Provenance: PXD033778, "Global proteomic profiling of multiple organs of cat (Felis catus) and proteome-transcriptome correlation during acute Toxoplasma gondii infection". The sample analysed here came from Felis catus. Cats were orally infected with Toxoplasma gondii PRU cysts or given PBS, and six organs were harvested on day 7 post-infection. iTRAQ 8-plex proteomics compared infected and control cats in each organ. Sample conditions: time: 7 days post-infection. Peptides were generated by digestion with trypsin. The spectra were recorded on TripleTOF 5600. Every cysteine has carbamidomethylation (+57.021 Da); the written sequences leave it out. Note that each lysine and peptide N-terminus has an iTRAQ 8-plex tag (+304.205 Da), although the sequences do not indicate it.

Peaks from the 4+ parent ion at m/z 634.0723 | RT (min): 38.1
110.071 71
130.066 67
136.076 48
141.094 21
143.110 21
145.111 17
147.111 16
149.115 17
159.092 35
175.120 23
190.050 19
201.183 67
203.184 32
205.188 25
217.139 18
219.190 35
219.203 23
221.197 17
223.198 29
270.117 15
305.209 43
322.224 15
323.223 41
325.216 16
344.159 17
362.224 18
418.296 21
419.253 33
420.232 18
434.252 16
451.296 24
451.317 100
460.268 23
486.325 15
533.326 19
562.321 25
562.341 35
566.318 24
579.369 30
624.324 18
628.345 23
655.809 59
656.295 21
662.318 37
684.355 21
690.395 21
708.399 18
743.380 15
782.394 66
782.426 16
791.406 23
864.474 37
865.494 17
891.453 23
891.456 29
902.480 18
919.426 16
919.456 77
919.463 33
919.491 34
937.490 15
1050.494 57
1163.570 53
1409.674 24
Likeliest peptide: NFTDHMLM[Oxidation]VEWTEQK, firm, 98%
Modifications: oxidation on M8
Molecular formula: C98[13C]14H173N27[15N]2O33S2
Theoretical neutral mass: 2532.2602 Da
Backbone bonds with an ion: 10 of 14
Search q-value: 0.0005
Species: Felis catus
Measured neutral mass: 2532.260 Da
Order not shown by the fragments: T3-D4, E10-E13
Ion assignments: 110.071 is Imm-H | 159.092 is Imm-W | 305.209 is intact tag | 419.253 is b1 | 451.317 is y1 | 562.341 is y2-NH3 | 566.318 is b2 | 579.369 is y2 | 655.809 is b8^2 | 690.395 is y3-H2O | 782.394 is b4 | 891.456 is a5 | 919.456 is b5 | 1050.494 is b6 | 1163.570 is b7 | 1409.674 is b9